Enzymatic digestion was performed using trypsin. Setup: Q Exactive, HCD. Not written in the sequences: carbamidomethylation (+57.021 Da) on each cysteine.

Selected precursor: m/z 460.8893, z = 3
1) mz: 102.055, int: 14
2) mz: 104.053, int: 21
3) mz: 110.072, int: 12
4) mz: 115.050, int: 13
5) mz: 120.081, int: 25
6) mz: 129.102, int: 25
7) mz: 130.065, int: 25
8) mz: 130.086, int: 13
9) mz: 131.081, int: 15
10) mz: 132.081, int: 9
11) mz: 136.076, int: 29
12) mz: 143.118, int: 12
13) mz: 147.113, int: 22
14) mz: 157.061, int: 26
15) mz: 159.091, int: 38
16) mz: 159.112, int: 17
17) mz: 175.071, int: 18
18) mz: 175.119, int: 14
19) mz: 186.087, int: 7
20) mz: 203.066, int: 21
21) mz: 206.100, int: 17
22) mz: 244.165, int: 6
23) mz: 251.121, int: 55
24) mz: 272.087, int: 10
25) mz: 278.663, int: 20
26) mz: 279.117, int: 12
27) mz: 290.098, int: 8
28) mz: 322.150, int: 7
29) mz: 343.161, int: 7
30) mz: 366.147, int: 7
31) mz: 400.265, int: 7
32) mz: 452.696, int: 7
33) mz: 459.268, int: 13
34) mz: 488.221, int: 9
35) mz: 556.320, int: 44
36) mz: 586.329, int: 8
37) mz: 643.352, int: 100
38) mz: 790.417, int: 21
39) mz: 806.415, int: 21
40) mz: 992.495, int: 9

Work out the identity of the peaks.
129.102 y1-18, 130.086 y1-17, 136.076 imm(Y), 147.113 y1, 159.091 imm(W), 175.071 a2, 203.066 b2, 244.165 y2, 272.087 b3-18, 290.098 b3, 400.265 y3, 586.329 y5, 643.352 y6, 806.415 y7, 992.495 y8

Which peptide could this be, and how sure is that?
SDSVWYGADRPK
Est. probability: 99%
Other possibilities: none close